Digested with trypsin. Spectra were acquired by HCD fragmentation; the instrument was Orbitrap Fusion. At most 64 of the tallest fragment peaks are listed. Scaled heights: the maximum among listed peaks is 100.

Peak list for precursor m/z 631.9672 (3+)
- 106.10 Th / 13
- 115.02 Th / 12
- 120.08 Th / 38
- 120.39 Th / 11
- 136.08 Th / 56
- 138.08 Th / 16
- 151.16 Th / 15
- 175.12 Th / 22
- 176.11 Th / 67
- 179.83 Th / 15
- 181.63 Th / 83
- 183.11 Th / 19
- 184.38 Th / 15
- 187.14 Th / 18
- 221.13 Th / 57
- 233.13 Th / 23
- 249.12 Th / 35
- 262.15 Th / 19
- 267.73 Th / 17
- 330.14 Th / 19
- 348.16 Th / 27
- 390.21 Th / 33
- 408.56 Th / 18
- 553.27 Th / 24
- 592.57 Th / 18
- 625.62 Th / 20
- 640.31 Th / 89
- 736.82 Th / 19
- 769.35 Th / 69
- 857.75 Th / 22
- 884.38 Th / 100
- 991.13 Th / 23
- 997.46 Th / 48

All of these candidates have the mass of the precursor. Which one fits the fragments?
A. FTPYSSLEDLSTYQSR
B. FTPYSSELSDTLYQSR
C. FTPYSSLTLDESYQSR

Option C: FTPYSSLTLDESYQSR. The matched b and y ions number 5 for A, 5 for B and 9 for C.

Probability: 99%
Assignments:
mz,ion
120.08,Imm-F
136.08,Imm-Y
175.12,y1
221.13,a2
249.12,b2
262.15,y2
330.14,int(PYS-H2O)
348.16,int(PYS)
390.21,y3
553.27,y4
640.31,y5
769.35,y6
884.38,y7
997.46,y8